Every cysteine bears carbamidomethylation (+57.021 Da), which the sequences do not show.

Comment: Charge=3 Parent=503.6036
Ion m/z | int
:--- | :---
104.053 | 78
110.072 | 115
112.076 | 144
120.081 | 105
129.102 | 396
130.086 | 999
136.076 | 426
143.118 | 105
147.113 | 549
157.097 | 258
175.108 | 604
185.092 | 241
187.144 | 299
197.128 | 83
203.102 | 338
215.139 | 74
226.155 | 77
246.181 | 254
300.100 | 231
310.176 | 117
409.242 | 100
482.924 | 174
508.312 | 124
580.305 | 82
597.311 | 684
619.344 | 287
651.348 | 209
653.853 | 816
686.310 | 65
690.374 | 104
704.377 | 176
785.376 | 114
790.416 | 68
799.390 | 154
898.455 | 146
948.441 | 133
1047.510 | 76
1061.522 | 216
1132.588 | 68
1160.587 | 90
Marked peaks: 129.102 y1-H2O, 130.086 y1-NH3, 136.076 Y immonium, 147.113 y1, 175.108 a2, 185.092 b2-H2O, 187.144 int TL-CO, 197.128 int TL-H2O, 203.102 b2, 215.139 int TL, 246.181 y2, 409.242 y3, 508.312 y4, 597.311 y10²⁺, 653.853 y11²⁺, 704.377 y12²⁺
Putative peptide: TTLGIDREDVYVK (confident)
Formula: C66H109N17O23
Mass error: +0.5 ppm
Intensity explained: 66%
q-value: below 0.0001
Order not fixed by the main ion series: G4-D9

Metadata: organism=Nematostella vectensis. Protein cleavage by trypsin. These are HCD spectra acquired on Q Exactive.